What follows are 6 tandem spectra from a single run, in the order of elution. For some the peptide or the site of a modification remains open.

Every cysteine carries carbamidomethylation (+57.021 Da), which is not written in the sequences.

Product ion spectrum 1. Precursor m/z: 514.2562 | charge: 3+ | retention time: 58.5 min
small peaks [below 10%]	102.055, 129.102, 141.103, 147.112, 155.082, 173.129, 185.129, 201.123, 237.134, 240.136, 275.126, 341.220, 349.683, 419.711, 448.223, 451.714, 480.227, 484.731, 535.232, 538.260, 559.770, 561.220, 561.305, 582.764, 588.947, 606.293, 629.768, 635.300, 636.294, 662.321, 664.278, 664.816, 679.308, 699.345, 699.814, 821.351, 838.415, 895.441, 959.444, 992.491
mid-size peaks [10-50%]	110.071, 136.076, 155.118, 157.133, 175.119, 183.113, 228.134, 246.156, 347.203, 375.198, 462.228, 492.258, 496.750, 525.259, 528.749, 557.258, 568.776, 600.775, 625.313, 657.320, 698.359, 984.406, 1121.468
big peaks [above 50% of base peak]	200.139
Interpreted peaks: imm H 110.071, internal GP 155.082, internal IS-CO 173.129, y1+ 175.119, internal IS-H2O 183.113, a2+ 200.139, internal IS 201.123, b2+ 228.134, internal HV 237.134, y2+ 246.156, b3+ 341.220, y3+ 347.203, y6++ 349.683, y8-CH4SO++ 419.711, y9-CH4SO++ 448.223, y8++ 451.714, y4+ 462.228, y9++ 480.227, y10-CH4SO++ 496.750, y11-CH4SO++ 525.259, y10++ 528.749, y11++ 557.258, y5+ 561.305, y12-CH4SO++ 568.776, y12++ 600.775, y13++ 657.320, y6+ 698.359, y8-CH4SO+ 838.415, y9-CH4SO+ 895.441, y9+ 959.444, y10-CH4SO+ 992.491
Best hit: NIISGPGGM[Oxidation]HVDTAR (very high, 99%)

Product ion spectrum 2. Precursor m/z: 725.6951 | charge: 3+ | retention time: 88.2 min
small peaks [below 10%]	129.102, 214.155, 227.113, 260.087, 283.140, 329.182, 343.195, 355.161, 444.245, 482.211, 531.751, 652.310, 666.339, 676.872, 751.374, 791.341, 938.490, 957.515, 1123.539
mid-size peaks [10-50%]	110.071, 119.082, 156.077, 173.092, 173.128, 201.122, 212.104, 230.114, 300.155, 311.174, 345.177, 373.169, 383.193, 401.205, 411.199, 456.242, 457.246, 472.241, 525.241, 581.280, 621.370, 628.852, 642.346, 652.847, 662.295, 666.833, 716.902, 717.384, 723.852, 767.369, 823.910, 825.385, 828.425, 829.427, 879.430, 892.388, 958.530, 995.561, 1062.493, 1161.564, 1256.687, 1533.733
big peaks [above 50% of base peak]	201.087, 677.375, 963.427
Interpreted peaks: no assignments
Best hit: no confident match

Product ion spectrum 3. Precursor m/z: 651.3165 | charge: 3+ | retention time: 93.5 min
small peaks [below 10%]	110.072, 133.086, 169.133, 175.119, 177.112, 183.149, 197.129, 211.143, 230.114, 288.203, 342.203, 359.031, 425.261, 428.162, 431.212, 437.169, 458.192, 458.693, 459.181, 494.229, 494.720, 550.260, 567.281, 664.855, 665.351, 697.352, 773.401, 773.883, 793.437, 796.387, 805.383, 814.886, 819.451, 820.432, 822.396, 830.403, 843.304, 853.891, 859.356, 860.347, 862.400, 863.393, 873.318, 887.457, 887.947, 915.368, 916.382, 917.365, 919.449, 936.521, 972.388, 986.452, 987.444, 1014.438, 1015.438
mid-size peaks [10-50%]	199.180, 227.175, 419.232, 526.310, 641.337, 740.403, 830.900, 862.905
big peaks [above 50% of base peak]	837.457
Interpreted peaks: imm H 110.072, y1+ 175.119, y2+ 288.203, y3+ 425.261, y11++ 697.352
Best hit: LMDPTFSNESFTRHLR isolated at M+1 (low, 45%); else LMDPTFSN[Deamidated]ESFTRHLR (very low, 25%)
Either deamidation, or the instrument picked a heavier isotope.

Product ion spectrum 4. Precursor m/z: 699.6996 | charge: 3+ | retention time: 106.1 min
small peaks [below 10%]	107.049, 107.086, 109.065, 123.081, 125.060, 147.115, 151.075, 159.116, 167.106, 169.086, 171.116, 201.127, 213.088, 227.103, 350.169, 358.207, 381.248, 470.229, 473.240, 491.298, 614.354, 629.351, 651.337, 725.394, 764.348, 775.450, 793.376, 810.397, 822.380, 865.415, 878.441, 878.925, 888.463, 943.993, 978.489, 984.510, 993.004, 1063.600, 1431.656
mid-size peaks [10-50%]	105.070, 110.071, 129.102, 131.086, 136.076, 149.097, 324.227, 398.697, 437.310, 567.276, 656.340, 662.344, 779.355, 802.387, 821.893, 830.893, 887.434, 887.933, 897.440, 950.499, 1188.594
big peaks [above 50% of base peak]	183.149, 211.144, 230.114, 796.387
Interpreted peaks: imm H 110.071, a2+ 183.149, b2+ 211.144, y2-NH3+ 213.088, internal PE 227.103, y2+ 230.114, b3+ 324.227, y6++ 350.169, y3+ 358.207, internal PLLG 381.248, y7++ 398.697, b4+ 437.310, y4+ 473.240, internal PPEDK 567.276, y7-NH3+ 779.355, y14-H2O++ 793.376, y7+ 796.387, y14++ 802.387, y15-H2O++ 821.893, y15-NH3++ 822.380, y15++ 830.893, y16-H2O++ 878.441, y16-NH3++ 878.925, y16++ 887.434, y16++ iso1 887.933, y8+ 897.440, y17++ 943.993, b10+ 1063.600
Best hit: IPLLGPTLE[Methyl]DHTPPEDKPN (low, 55%); else IPLLGPTLED[Methyl]HTPPEDKPN (very low, 25%)
Localization is not certain.

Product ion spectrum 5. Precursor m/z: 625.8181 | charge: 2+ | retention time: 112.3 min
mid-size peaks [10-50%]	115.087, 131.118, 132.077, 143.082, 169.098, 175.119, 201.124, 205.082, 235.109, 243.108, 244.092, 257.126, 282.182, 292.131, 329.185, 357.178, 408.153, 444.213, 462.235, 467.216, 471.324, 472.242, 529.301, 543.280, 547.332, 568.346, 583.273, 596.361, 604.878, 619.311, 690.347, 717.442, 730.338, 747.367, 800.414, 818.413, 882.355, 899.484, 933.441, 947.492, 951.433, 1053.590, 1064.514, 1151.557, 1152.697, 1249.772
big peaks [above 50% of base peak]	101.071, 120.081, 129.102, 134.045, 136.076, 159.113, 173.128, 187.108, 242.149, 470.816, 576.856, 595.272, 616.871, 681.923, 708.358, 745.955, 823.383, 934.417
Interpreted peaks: imm Q 101.071, imm F 120.081, y1+ 134.045, a2+ 159.113, b2-H2O+ 169.098, b2+ 187.108, y2+ 205.082, b3-H2O+ 282.182, internal SLQ 329.185, internal LQD 357.178, internal KDFA 462.235, y8-H2O++ 467.216, internal DIKD 472.242, b5+ 543.280, y5+ 595.272, y6-H2O+ 690.347, y6+ 708.358, y7+ 823.383, b8+ 899.484, y8-NH3+ 934.417, y8+ 951.433, y10+ 1151.557
Best hit: VSLQDIKDFAD (very high, 99%)

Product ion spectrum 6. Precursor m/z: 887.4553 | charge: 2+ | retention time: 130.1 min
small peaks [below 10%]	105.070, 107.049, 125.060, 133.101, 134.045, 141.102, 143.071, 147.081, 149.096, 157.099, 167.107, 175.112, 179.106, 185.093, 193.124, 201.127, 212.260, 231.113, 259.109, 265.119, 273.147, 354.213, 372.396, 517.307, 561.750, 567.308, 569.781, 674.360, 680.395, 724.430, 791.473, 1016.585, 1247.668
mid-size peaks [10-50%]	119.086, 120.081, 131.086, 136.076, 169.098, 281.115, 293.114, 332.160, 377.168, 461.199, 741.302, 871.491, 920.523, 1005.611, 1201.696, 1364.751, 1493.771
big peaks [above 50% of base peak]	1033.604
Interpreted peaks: imm F 120.081, y1+ 134.045, imm Y 136.076, b2-NH3+ 169.098, internal YE-CO 265.119, y2+ 281.115, internal YE 293.114, internal PAY 332.160, b4+ 354.213, b10++ 517.307, b13-NH3++ 674.360, internal PLNLEI 680.395, y6+ 741.302, b8+ 791.473, b9+ 920.523, a10+ 1005.611, b10-NH3+ 1016.585, b10+ 1033.604, b12+ 1201.696, b13+ 1364.751
Best hit: KGPAPLNLEIPAYEFD (very high, 99%)

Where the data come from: The sample originates from Saccharomyces cerevisiae. Experimental condition: material: mitochondria. enzyme=trypsin. Data acquired on Orbitrap Exploris 480.